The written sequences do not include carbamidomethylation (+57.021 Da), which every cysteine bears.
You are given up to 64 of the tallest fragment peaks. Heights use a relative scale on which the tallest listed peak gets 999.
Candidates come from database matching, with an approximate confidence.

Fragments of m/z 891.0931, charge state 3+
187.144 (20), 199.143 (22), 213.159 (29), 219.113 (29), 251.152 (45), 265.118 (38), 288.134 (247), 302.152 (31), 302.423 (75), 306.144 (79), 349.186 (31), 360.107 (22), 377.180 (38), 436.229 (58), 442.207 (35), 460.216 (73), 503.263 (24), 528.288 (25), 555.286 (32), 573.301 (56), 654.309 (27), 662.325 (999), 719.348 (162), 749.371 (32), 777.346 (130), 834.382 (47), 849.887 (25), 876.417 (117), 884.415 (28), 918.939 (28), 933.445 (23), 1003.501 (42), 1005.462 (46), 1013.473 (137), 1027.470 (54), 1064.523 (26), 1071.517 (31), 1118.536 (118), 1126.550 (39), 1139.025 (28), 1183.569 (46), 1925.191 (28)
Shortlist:
  GTFSQLSELHCDK(+42.01)LHVDPENFR 0.35
Measured neutral mass: 2670.257 Da
Interpreted peaks: b3-18 288.134, b3 306.144, y3 436.229, y5 662.325, y6 777.346, y7 876.417, b17^2 1005.462, y8 1013.473, b19^2 1118.536, y9 1126.550, y19^2 1183.569

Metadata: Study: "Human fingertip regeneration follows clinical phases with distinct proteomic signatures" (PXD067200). The biological material was derived from Homo sapiens. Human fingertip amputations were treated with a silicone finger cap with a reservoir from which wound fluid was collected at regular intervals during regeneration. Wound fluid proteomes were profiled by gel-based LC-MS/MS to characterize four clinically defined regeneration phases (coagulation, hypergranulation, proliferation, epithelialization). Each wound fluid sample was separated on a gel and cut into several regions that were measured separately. Enzymatic digestion was performed using trypsin. The measurements were made on Q Exactive HF.